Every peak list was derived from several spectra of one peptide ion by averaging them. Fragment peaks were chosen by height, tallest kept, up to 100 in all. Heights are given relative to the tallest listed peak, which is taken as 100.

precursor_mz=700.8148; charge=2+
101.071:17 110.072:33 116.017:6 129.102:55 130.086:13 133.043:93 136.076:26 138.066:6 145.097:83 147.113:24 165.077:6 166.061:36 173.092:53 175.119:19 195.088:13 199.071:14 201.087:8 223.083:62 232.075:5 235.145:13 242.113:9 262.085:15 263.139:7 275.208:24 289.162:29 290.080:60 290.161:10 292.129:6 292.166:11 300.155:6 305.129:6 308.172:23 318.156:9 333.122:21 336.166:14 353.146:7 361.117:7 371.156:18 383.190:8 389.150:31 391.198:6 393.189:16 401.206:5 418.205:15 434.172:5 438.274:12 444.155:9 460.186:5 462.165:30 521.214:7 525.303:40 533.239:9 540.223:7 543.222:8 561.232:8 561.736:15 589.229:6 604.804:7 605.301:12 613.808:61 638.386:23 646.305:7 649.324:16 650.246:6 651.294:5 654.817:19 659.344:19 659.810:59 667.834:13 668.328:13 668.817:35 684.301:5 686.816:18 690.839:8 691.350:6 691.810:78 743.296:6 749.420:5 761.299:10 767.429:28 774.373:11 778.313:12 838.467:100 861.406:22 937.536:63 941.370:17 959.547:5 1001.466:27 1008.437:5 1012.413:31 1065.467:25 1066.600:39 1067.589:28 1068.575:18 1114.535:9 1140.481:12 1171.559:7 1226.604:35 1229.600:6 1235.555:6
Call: (fo)-HGLGM(ox)SDQIENR
Conf.: 99%
Lower-ranked matches: none close
Matched intensity: 27%
Residues whose order the peaks leave open: Q8-I9
Interpreted peaks: 175.119 (y1); 289.162 (y2); 418.205 (y3); 659.344 (y5); 774.373 (y6); 861.406 (y7); 1008.437 (y8); 1065.467 (y9); 533.239 (y9^2); 166.061 (b1); 223.083 (b2); 336.166 (b3); 393.189 (b4); 540.223 (b5); 1001.466 (y9-CH4SO); 1114.535 (y10-CH4SO); 1171.559 (y11-CH4SO); 318.156 (b3-H2O); 305.129 (b6-H2O^2); 138.066 (a1); 195.088 (a2); 308.172 (a3); 668.817 (prec-CH4SO^2); 691.810 (prec-H2O^2); 101.071 (immonium Q); 110.072 (immonium H); 290.161 (y2 isotope)

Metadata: The sample is from Escherichia coli. Fragmented by HCD.